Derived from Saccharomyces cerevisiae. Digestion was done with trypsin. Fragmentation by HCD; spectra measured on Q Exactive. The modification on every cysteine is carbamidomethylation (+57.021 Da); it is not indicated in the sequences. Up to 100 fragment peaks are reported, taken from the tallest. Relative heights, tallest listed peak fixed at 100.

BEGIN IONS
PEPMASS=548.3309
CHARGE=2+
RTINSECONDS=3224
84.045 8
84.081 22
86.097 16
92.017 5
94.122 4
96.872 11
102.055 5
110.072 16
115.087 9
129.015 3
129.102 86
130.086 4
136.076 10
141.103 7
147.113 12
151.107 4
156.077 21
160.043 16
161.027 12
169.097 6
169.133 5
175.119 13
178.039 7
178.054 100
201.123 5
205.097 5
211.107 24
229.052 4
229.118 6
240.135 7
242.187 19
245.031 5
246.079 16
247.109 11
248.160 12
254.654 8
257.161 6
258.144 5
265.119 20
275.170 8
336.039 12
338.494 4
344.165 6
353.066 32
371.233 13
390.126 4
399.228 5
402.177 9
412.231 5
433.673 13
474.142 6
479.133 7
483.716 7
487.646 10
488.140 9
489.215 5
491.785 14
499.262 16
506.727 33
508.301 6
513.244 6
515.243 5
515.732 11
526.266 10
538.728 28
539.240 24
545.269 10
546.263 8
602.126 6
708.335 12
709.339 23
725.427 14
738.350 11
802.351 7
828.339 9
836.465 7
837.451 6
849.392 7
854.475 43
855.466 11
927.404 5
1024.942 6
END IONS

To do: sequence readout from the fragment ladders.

Precursor at m/z 548.3309 and 2+, hence neutral mass 1094.647 Da.

Beginning at water plus a proton (19.018), read the y ions from the C-terminus:
y1 147.113: +128.095 = K
y2 275.170: +128.057 = Q
y3 412.231: +137.061 = H
y4 499.262: +87.031 = S
y6 725.427: +226.165 = possibly L/I + L/I
y7 854.475: +129.048 = E
Delta mass, final y ion to intact peptide (MH+): 241.18 = a mass that would fit K + L/I

b ladder, read from the N-terminal end, beginning with a proton (1.007):
b2 242.187: +241.180 = a mass that would fit K + L/I
b3 371.233: +129.046 = E

Sequence with mass gaps: <gap 241.180>E<gap 226.165>SHQK.

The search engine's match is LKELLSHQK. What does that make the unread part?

LK weighs 241.179, for the gap of 241.180.
LL weighs 226.168, for the gap of 226.165.
The peptide's calculated mass is 1094.645 Da.

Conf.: near certain, 99%
Peaks accounted for: 147.113 y1, 275.170 y2, 412.231 y3, 499.262 y4, 725.427 y6, 854.475 y7, 491.785 y8++, 242.187 b2, 371.233 b3, 129.102 y1-H2O, 130.086 y1-NH3, 257.161 y2-H2O, 258.144 y2-NH3, 836.465 y7-H2O, 837.451 y7-NH3, 84.045 imm E-H2O, 84.081 imm K-NH3, 86.097 imm L/I, 102.055 imm E, 110.072 imm H